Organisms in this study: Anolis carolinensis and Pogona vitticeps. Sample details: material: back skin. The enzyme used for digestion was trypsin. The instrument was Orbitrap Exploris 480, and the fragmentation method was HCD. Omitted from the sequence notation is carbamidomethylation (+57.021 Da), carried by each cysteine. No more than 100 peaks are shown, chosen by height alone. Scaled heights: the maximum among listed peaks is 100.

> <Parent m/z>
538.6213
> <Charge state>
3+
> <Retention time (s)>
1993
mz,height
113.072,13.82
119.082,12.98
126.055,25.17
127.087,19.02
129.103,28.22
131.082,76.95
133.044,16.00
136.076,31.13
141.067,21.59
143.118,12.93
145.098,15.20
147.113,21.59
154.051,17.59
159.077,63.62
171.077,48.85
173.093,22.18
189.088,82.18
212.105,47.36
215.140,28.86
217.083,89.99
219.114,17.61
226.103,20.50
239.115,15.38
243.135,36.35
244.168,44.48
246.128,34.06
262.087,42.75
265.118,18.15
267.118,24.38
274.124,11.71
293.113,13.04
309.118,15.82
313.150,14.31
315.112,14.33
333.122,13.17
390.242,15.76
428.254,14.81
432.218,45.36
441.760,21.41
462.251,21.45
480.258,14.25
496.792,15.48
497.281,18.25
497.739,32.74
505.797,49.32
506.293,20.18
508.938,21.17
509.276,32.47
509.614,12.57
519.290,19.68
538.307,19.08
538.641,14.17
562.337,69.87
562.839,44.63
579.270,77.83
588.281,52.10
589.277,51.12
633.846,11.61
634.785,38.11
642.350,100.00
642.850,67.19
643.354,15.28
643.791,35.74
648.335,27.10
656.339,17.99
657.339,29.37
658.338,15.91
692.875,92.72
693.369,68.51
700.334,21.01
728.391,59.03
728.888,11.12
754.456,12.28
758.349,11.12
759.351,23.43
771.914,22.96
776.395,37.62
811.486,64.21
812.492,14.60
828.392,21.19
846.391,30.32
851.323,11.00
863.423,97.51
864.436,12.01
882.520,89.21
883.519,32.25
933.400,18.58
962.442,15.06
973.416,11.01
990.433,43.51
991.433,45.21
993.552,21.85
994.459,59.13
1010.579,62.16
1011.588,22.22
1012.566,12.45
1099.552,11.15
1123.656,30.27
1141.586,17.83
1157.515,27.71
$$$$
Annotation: 129.103: y1-H2O | 131.082: a2 | 133.044: C(cam) immonium | 141.067: b2-H2O | 147.113: y1 | 159.077: b2 | 212.105: b3-H2O | 244.168: y2 | 313.150: b4-H2O | 315.112: internal ATC-H2O | 333.122: internal ATC | 428.254: y4 | 441.760: y9²⁺ | 462.251: y13³⁺ | 496.792: y10-H2O²⁺ | 497.281: y10-NH3²⁺ | 505.797: y10²⁺ | 562.337: y11²⁺ | 562.839: y11²⁺ M+1 | 633.846: y12-NH3²⁺ | 642.350: y12²⁺ | 642.850: y12²⁺ M+1 | 643.354: y12²⁺ M+2 | 692.875: y13²⁺ | 728.391: y14²⁺ | 728.888: y14²⁺ M+1 | 754.456: y7 | 771.914: y15²⁺ | 811.486: y8 | 812.492: y8 M+1 | 882.520: y9 | 883.519: y9 M+1 | 993.552: y10-NH3 | 1010.579: y10 | 1011.588: y10 M+1 | 1123.656: y11
Plausible peptides:
  ASATCIQAGGRIPSPK: very strong, 99%
PTMs: only the fixed ones
Chemical formula: C67H116N22O22S
Mass error: +4.1 ppm
Bonds covered: 12 of 15
Protein match: Phospholipase A2 inhibitor alpha-like protein (LOC110083680, A0A6J0UB20)